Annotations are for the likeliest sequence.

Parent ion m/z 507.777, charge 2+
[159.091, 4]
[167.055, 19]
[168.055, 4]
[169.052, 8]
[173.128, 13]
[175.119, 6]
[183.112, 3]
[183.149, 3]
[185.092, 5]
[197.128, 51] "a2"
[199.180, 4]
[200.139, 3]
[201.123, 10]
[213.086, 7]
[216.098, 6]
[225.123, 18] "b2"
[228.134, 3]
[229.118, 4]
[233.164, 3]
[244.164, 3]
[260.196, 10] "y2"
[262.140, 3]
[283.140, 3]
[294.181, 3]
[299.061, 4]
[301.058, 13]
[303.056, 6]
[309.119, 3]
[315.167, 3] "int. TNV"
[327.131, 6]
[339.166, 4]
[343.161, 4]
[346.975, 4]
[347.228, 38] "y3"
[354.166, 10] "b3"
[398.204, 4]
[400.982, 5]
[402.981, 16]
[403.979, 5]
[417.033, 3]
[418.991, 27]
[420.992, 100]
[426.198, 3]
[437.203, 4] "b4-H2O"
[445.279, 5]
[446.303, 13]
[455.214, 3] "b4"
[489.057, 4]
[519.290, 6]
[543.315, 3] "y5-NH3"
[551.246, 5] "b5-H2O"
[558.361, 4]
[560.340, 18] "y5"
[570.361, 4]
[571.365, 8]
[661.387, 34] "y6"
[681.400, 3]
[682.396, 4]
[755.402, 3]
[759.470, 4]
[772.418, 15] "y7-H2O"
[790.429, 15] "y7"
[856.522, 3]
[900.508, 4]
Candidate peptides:
  (pyro)-QLETNVSLK	99%
PTMs: cyclisation to pyroglutamate on the N-terminus
Chemical formula: C44H75N11O16
Calculated mass: 1013.5393 Da
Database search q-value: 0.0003
Neutral mass: 1013.539 Da

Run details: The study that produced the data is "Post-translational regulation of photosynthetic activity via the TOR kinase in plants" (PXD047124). The origin of the sample is Nicotiana benthamiana. enzyme=trypsin. Tandem mass spectra were obtained on Q Exactive by means of HCD fragmentation.